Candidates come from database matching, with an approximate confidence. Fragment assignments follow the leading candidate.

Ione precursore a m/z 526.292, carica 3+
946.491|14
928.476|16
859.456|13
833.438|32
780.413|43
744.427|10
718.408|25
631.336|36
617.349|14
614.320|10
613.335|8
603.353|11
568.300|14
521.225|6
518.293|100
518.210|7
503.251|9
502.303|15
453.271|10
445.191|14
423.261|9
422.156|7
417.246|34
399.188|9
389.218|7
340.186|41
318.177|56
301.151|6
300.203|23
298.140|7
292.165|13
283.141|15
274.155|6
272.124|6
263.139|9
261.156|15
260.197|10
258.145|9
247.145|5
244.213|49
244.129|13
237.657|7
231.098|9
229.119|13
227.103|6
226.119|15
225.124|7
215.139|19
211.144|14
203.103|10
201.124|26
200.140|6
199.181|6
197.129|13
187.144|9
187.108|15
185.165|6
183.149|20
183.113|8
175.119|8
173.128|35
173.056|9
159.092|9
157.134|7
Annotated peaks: {"y(2) +NK": 261.156, "y(3) +G": 318.177, "y(4) +V": 417.246, "y(5) +T": 518.293, "y(7) +SI": 718.408, "y(8) +D": 833.438, "b(2) +KY": 292.165, "b(3) +P": 389.218, "b(4) +I": 502.303, "b(6) +EI": 744.427, "b(7) +D": 859.456, "b(8) +S": 946.491, "y(2)-NH3": 244.129, "y(3)-NH3": 301.151, "b(2)-H2O": 274.155, "b(5)-H2O": 613.335, "b(5)-NH3": 614.320, "b(8)-H2O": 928.476, "int. SI-CO": 173.128, "int. SI-H2O": 183.113, "int. PI-CO": 183.149, "int. IT-CO": 187.144, "int. IT-H2O": 197.129, "int. SI": 201.124, "int. PI": 211.144, "int. IT": 215.139, "int. ID": 229.119, "int. TVG": 258.145, "int. PIE": 340.186, "int. EIDS": 445.191, "int. PIEI": 453.271, "int. YPIE": 503.251, "int. PIEID": 568.300}
Peptide: KYPIEIDSITVGNK (99%)
PTMs: none
Formula: C71H117N17O23
Monoisotopic mass: 1575.8508 Da
Share of listed intensity explained: 63%
Backbone bonds with an ion: 10 of 13
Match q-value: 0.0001
Protein match: Ubiquitin-activating enzyme, putative (EHI_020270, C4M7T9)
Protein positions: 909-922
Species: Entamoeba histolytica
Order taken from the database: K1-Y2, E5-I6, N13-K14

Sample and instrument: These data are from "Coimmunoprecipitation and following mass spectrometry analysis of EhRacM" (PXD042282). Sampled organism(s): Entamoeba histolytica HM-1:IMSS. Experimental condition: strain: HM-1:IMSS; material: trophozoites; genotype: HA-EhRacM overexpression; treatment: DSP crosslinking; medium: BIS medium; extract: anti-HA co-immunoprecipitation eluate. Digestion enzyme: trypsin. These spectra were measured on Orbitrap Fusion Lumos.